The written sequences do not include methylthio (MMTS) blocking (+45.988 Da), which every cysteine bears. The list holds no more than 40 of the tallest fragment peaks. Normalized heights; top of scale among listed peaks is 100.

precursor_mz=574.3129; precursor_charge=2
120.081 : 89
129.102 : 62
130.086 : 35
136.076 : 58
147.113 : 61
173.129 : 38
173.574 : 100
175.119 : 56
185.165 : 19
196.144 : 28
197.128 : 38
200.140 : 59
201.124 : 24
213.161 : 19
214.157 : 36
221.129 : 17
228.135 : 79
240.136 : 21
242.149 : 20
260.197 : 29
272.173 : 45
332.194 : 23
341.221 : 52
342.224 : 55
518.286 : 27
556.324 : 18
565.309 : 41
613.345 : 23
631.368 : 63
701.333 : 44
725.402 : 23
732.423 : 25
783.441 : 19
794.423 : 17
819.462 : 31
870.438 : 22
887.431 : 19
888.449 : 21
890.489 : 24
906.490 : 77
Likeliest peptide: QLSSTIEELK - high
Modifications: none; Formula: C49H86N12O19; Precursor error: -1.7 ppm; Explained intensity: 37%; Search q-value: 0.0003; Taxon: Mus musculus; Observed mass: 1146.611 Da; Order taken from the database: Q1-L2
Fragment ions: 129.10 is y1-H2O; 130.09 is y1-NH3; 147.11 is y1; 214.16 is a2; 242.15 is b2; 260.20 is y2; 518.29 is y4; 565.31 is parent-H2O++; 613.35 is y5-H2O; 631.37 is y5; 732.42 is y6; 819.46 is y7; 870.44 is b8-H2O; 888.45 is b8; 906.49 is y8

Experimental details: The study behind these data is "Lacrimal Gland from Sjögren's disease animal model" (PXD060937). Species sampled: Mus musculus. Sample details: material: lacrimal gland; strain: BALB/c; health: healthy control; time: 38 weeks of age; extract: urea lysate, S-Trap tryptic digest. Protease used: trypsin. Tandem mass spectra were obtained on Orbitrap Fusion ETD by means of HCD fragmentation.